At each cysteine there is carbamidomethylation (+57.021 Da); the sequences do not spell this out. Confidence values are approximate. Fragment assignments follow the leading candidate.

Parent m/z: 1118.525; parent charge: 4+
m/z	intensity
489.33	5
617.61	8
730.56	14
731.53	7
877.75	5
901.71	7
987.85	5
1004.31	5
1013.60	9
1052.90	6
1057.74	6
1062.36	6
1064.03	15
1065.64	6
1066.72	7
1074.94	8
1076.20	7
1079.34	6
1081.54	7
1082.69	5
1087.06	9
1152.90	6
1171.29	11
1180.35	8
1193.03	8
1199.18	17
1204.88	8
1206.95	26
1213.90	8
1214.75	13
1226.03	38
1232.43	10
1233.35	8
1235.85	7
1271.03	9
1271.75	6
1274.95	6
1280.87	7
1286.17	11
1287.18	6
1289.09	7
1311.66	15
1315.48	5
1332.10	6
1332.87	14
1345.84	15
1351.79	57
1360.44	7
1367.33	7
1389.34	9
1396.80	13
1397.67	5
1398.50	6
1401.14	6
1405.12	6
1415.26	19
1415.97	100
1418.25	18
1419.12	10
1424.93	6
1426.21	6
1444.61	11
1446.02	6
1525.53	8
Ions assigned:
489.33,y4
730.56,y6
1444.61,y26 2+
1415.97,b25 2+
1226.03,y33-H2O 3+ or y33-NH3 3+
731.53,y6 13C
Call: GYSLGNWVCAAKFESNFNTQATNRNTDGSTDYGILQINSR as its M+1 isotope, probability 30%; alternatively GYSLGNWVCAAKFESNFNTQATNRN(+0.98)TDGSTDYGILQINSR, probability 5%
Measured neutral mass: 4470.071 Da (M+1 peak)

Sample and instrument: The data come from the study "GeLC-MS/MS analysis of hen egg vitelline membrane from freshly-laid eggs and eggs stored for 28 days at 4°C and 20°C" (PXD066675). The sample analysed here came from Gallus gallus. Sample details: strain: Lohmann Tradition laying hens; material: egg vitelline membrane; time: 28 days storage; treatment: storage at 20 °C. The sample was digested using trypsin. Source instrument: LTQ Orbitrap Velos. Expect fragment mass errors of up to 0.5 m/z.